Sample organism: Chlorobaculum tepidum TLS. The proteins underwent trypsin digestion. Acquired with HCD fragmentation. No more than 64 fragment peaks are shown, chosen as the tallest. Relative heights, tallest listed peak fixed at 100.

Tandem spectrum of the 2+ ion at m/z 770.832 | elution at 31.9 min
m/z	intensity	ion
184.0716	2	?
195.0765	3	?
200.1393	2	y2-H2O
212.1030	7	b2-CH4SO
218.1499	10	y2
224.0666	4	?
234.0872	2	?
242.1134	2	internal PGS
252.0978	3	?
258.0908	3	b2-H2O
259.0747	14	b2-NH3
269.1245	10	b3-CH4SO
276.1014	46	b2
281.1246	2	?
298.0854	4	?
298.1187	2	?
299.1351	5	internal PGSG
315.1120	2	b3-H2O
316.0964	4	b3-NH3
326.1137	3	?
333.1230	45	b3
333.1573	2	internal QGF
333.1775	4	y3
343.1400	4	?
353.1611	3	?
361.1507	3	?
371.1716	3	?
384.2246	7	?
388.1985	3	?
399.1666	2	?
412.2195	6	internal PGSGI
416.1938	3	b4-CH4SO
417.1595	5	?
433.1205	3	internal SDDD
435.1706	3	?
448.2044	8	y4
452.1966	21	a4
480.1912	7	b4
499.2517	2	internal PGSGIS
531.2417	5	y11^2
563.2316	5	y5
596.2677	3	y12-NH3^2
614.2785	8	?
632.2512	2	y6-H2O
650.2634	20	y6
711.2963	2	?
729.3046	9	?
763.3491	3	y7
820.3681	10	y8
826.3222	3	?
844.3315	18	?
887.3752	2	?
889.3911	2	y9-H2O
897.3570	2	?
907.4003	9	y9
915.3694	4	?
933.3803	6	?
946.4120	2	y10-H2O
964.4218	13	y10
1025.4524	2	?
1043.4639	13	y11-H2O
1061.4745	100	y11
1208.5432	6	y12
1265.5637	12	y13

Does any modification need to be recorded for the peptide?
Yes, record oxidation on M1.

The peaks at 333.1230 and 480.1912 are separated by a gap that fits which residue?
The distance between the peaks is 147.0682, which fits the residue mass of phenylalanine (F), 147.0684.

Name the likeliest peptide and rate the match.
M[Oxidation]QGFPGSGISDDDAK (0.99)

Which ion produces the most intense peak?
Peak at m/z 1061.4745, assigned y11: the last 11 residues (PGSGISDDDAK), charge 1+.